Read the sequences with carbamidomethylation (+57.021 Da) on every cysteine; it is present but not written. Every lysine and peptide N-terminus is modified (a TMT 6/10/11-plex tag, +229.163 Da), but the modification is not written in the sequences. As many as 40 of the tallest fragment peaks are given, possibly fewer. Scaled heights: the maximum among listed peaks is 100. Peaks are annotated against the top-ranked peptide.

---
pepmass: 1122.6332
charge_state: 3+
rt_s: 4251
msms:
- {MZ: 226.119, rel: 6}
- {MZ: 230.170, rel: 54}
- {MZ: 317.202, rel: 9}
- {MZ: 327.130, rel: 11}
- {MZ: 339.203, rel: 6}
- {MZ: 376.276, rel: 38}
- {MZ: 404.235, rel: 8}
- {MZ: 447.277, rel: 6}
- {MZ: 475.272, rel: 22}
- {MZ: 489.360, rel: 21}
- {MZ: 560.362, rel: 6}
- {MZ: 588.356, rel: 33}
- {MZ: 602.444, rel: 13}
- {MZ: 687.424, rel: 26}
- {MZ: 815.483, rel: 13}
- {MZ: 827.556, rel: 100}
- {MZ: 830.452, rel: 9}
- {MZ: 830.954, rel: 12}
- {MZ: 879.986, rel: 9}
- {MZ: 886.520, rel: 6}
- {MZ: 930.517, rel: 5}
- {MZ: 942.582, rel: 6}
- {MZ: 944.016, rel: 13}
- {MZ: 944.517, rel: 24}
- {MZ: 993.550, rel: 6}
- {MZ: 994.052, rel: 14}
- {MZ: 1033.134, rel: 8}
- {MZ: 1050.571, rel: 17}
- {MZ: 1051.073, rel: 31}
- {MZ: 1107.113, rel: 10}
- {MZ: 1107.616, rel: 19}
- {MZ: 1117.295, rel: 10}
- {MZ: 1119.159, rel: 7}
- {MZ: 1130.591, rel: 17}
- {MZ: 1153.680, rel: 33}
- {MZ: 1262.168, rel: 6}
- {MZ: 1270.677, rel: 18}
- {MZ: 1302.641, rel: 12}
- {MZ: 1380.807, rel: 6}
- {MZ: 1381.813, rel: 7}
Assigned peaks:
mz,ion
376.276,y1
489.360,y2
602.444,y3
827.556,y5
942.582,y6
1153.680,y8
1380.807,y10
317.202,b1
404.235,b2
475.272,b3
588.356,b4
687.424,b5
815.483,b6
886.520,b7
1130.591,b9
1302.641,b11
830.452,b12(2+)
879.986,b13(2+)
944.016,b14(2+)
993.550,b15(2+)
1050.571,b16(2+)
1107.113,b17(2+)
447.277,a3
560.362,a4
226.119,int PQ
327.130,int PND
339.203,int PQL
230.170,tag ion
830.954,b12(2+) iso1
944.517,b14(2+) iso1
1051.073,b16(2+) iso1
1107.616,b17(2+) iso1
1381.813,y10 iso1
Suggested sequence: SSALVQAEDGDKVQVNLPNDPQLLK - near certain
Modifications: only the fixed ones; Precursor error: -1.0 ppm; Explained intensity: 90%; Bonds covered: 20 of 24; Protein: ATP-dependent zinc metalloprotease FtsH (ftsH, Q31RJ0); Species: Synechococcus elongatus; Neutral mass: 3364.878 Da; Order not shown by the fragments: E8-D9, G10-D11, P18-N19, P21-Q22

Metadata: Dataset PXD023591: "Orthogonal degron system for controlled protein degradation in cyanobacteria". The specimen is from Synechococcus elongatus PCC 7942 = FACHB-805. Conditions of this sample: strain: PCC 7942; method: TMT labelling, nanoLC-MS/MS Q Exactive HF-X, HCD DDA; mixed conditions: uninduced, 2 h induced, 4 h induced degron system (3 replicates each). Protease for the digest: trypsin.